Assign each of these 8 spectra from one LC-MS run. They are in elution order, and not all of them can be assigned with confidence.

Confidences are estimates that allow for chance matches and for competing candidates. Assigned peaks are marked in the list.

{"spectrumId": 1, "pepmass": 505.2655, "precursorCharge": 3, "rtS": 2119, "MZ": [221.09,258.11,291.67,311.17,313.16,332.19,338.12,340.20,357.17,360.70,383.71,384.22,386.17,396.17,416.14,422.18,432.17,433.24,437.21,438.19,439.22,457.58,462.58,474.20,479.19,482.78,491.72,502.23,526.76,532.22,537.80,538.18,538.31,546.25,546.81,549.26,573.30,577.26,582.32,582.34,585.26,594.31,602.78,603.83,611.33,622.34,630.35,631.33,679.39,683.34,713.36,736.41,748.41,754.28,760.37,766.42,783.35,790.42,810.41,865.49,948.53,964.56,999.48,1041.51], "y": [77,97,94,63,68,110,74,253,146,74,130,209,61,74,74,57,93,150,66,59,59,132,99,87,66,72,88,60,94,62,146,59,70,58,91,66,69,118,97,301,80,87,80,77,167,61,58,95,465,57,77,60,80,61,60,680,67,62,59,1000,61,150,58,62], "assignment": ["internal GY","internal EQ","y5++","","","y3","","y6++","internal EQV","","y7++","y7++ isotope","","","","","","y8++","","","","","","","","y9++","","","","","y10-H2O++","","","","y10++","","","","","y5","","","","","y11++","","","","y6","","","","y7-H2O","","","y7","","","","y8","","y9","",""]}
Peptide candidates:
1. AGYEQVVSPHIGQK at M+1 | 90%
Observed mass: 1512.775 Da (M+1 peak) | Order not shown by the fragments: A1-Y3, H10-I11, G12-K14

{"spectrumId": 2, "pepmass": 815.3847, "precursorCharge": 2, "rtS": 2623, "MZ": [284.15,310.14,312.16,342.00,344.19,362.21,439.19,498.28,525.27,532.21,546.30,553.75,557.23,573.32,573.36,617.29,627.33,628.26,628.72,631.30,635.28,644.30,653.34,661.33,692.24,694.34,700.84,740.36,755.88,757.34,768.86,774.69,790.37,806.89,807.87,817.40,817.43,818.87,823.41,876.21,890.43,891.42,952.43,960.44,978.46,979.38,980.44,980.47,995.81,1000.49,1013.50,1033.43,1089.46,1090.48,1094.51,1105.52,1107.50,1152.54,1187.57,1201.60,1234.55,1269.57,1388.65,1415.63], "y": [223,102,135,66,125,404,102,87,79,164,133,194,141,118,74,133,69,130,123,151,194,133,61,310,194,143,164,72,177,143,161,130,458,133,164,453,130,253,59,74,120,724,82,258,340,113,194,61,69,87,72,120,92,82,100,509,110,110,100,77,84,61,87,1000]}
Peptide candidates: unidentified
Observed mass: 1628.755 Da

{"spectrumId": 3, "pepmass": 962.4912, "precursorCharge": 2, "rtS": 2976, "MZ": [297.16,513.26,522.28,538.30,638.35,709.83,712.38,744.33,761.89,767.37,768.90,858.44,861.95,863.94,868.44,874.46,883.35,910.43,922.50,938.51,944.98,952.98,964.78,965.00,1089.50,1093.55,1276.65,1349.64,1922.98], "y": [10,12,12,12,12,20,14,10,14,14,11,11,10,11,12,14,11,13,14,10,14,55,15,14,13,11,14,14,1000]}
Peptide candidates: not identified
Observed mass: 1922.968 Da

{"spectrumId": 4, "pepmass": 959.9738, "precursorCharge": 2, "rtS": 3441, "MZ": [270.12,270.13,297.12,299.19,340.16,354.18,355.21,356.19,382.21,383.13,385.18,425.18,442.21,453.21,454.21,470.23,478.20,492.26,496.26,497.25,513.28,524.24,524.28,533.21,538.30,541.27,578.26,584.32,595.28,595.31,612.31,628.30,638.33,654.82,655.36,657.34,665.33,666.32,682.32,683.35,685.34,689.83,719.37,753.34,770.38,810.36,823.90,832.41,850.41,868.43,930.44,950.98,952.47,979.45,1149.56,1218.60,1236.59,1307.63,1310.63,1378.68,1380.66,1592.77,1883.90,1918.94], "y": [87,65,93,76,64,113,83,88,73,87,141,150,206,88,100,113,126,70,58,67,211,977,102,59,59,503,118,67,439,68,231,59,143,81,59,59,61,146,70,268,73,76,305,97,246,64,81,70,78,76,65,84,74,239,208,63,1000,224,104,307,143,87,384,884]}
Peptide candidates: unknown
Observed mass: 1917.933 Da

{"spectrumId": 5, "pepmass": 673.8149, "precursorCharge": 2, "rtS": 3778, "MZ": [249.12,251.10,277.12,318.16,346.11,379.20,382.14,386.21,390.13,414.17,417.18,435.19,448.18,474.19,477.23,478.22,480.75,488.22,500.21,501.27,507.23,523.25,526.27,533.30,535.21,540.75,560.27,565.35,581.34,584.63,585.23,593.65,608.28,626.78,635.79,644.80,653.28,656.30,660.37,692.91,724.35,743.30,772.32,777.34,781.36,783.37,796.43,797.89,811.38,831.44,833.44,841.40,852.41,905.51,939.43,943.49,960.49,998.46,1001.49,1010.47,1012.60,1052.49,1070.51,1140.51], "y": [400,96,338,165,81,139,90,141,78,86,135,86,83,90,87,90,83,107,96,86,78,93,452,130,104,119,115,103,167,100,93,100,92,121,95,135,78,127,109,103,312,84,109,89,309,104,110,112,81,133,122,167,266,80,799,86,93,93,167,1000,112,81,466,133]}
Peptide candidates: no reliable match
Observed mass: 1345.615 Da

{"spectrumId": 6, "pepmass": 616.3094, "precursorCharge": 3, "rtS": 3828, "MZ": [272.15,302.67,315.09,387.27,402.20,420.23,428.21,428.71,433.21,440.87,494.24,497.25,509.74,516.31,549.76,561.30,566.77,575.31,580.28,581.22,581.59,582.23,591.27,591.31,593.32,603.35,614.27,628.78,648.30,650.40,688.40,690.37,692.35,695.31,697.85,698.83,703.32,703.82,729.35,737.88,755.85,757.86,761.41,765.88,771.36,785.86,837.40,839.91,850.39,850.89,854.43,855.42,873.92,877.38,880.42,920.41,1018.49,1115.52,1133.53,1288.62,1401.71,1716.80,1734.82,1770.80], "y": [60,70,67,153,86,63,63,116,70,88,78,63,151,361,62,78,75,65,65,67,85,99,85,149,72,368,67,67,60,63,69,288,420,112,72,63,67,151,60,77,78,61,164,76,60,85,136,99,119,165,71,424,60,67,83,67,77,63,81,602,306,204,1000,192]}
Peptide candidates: no peptide assigned
Observed mass: 1845.906 Da
Several fragments fit a peptide of similar m/z: EGIDDAKHNLQDSFEASSEVLR, charge 4, m/z 615.80; its peaks: y3 387.27, y4 516.31, y5 603.35, y6 690.37, b7 729.35, y7 761.41, b16 1770.80

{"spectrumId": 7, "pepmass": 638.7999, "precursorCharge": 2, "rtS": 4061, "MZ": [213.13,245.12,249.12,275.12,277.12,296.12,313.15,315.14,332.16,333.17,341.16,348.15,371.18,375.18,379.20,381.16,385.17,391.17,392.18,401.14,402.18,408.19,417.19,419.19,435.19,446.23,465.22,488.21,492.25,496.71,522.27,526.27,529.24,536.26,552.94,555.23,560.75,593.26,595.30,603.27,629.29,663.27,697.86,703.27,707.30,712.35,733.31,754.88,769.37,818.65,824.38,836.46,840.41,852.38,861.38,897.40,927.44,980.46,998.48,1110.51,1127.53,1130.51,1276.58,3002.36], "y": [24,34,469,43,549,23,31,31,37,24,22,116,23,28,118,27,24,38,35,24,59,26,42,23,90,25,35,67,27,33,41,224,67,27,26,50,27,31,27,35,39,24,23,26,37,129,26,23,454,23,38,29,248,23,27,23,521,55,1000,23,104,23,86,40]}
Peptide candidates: no confident match
Observed mass: 1275.585 Da
Several fragments fit a peptide of similar m/z: FEASAGWFMTK, charge 2, m/z 637.79; its peaks: b2 277.12, y3 379.20, y4 526.27, y5 712.35, y6 769.37, y7 840.41, y8 927.44, y9 998.48, y10 1127.53

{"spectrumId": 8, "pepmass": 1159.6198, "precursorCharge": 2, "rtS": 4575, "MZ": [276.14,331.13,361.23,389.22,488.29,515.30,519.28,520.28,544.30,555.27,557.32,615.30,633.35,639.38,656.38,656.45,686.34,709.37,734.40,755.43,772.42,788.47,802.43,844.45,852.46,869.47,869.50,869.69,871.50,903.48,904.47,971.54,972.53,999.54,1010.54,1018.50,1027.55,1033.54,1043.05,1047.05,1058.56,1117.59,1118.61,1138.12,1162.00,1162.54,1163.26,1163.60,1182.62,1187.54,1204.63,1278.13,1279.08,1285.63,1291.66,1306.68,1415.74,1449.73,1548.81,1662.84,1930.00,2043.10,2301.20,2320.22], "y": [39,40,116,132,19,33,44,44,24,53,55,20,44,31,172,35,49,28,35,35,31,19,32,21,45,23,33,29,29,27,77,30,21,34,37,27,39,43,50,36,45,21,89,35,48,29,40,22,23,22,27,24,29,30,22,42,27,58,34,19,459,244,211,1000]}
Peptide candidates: none found
Observed mass: 2317.225 Da

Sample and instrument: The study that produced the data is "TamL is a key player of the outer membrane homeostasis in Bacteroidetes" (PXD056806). Biological source: Flavobacterium johnsoniae. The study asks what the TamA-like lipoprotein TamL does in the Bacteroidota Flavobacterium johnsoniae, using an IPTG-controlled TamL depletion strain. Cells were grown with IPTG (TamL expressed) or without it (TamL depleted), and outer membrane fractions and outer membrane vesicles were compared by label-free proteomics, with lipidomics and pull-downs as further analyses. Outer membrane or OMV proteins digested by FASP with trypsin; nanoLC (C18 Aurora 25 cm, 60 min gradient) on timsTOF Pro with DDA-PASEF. Experimental condition: medium: CYE medium. Digestion protease: trypsin. Spectra were acquired on timsTOF Pro.